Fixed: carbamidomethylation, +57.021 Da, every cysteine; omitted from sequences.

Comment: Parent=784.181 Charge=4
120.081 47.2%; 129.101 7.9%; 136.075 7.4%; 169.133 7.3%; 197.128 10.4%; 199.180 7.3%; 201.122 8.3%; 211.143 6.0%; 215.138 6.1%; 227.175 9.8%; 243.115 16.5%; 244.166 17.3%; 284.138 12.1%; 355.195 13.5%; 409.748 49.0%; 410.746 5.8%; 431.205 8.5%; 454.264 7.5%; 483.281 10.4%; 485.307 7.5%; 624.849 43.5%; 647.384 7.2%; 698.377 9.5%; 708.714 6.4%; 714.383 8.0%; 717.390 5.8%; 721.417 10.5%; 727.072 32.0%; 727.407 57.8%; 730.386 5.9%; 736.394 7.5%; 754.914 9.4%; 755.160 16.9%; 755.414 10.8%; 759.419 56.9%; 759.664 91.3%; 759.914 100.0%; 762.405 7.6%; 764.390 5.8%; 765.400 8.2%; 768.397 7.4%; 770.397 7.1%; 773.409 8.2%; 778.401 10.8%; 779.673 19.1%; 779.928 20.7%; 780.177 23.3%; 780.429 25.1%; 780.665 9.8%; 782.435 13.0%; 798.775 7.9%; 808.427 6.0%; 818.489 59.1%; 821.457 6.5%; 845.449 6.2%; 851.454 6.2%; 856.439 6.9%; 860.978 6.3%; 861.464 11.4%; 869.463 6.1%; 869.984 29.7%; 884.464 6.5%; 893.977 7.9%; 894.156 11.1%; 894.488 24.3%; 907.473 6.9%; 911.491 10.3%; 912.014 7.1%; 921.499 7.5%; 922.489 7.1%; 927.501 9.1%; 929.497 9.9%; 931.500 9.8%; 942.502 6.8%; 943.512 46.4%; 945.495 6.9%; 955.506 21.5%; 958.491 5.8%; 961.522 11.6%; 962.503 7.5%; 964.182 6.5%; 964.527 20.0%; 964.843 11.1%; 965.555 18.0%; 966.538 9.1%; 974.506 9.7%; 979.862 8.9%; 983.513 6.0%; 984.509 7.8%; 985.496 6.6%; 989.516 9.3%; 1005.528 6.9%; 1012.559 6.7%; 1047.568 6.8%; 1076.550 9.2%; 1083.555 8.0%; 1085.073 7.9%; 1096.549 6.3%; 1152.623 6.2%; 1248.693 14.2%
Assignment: VPGTVSSLVDARFQLPAFPWFPHVIQPK
Assignment confidence: fairly high, 90%
Could also be: none
Modified residues: none
Elemental formula: C151H225N37O36
Monoisotopic mass: 3132.6913 Da
Bonds covered: 13 of 27
Measured neutral mass: 3132.695 Da
Fragment ions: {"244.166": "y(2)", "485.307": "y(4)", "818.489": "y(7)", "409.748": "y(7)^2+", "965.555": "y(8)", "483.281": "y(8)^2+", "1248.693": "y(10)", "624.849": "y(10)^2+", "698.377": "y(11)^2+", "782.435": "y(13)^2+", "727.072": "y(18)^3+", "765.400": "y(19)^3+", "894.156": "y(23)^3+", "979.862": "y(26)^3+", "197.128": "b(2)", "355.195": "b(4)", "454.264": "b(5)", "955.506": "b(10)", "869.984": "b(17)^2+", "943.512": "b(18)^2+", "1085.073": "b(20)^2+", "921.499": "b(25)^3+", "964.182": "b(26)^3+", "129.101": "y(1)-H2O", "894.488": "y(15)-NH3^2+", "860.978": "b(17)-H2O^2+", "861.464": "b(17)-NH3^2+", "983.513": "b(19)-NH3^2+", "1076.550": "b(20)-NH3^2+", "169.133": "a(2)", "779.673": "p-H2O^4+", "779.928": "p-NH3^4+", "201.122": "internal TV", "211.143": "internal LP", "284.138": "internal PW", "431.205": "internal FPW", "764.390": "internal PWFPHV", "120.081": "immonium F", "727.407": "y(18)^3+ isotope", "780.177": "p-NH3^4+ isotope", "780.429": "p-NH3^4+ 2nd isotope"}

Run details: Recorded for this sample: run type: standard. Precursors were fragmented using HCD. Material: synthetic peptides.